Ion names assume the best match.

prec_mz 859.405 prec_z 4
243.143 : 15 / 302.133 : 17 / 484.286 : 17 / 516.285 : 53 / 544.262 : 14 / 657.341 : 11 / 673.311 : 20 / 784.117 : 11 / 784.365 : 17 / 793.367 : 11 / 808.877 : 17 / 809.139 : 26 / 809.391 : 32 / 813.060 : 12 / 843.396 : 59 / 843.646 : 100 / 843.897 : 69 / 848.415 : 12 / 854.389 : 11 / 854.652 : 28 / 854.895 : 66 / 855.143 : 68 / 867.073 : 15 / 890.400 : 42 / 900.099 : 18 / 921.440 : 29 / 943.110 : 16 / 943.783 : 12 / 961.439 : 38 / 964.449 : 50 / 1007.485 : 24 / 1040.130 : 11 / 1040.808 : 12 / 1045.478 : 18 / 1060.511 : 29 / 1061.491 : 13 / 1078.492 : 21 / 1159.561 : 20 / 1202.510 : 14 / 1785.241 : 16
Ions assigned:
- y(10)++, 516.285
- y(23)+++, 867.073
- y(24)+++, 921.440
- y(25)+++, 964.449
- y(27)++++, 784.117
- b(3)+, 302.133
- b(5)+, 544.262
- b(6)+, 673.311
- b(20)++, 1202.510
- b(27)+++, 1040.130
- y(10)-CH4SO++, 484.286
- precursor-CH4SO++++, 843.396
- precursor-H2O++++, 854.895
- precursor-NH3++++, 855.143
- y(27)++++ M+1, 784.365
- precursor-CH4SO++++ M+1, 843.646
- precursor-CH4SO++++ M+2, 843.897
Candidate: SDVNKEYYTQNMEREISNSDGTRPVGM[+15.9949]LGK
Confidence: about even, 60%
Could also be: none in contention

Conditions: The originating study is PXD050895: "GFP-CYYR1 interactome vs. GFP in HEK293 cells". The sample was sourced from Homo sapiens. Experimental condition: strain: HEK293; material: cell lysate; extract: GFP-Trap affinity pull-down. The enzyme used for digestion was trypsin. MS instrument: Q Exactive HF-X | fragmentation: HCD.